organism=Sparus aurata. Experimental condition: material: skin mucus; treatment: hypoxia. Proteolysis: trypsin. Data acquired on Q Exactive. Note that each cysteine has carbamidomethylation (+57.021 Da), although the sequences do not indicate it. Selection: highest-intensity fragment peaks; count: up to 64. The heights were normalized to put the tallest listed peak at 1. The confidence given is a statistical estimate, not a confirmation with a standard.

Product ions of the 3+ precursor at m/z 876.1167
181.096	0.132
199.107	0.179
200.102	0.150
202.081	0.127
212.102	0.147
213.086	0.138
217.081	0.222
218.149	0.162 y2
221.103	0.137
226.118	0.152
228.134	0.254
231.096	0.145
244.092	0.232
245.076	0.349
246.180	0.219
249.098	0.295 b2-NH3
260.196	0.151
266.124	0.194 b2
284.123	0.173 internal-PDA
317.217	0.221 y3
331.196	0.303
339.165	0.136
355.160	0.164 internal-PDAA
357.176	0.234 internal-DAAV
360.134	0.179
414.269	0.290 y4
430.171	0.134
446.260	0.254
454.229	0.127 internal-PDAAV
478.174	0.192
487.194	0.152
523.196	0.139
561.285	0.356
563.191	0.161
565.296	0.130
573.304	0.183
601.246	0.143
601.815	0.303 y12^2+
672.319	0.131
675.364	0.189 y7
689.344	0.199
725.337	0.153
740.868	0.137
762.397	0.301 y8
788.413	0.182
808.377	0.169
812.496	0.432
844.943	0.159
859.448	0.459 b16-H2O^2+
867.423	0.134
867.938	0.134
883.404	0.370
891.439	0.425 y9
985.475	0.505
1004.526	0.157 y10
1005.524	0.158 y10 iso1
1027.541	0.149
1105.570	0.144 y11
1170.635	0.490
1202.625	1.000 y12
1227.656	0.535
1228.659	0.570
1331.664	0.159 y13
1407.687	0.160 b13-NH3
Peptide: QHTVTFKPDAAVEPTIESSSSPVAK 90%
Calculated monoisotopic mass: 2625.3286 Da
Error: -0.1 ppm
Cleavages seen: 11 of 24
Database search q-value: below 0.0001
Source protein: VRK serine/threonine kinase 3 (vrk3, A0A671YKY3)
Taxon: Sparus aurata
Precursor neutral mass: 2625.328 Da
Residues the ladder does not order: Q1-H2, T3-V12, A24-K25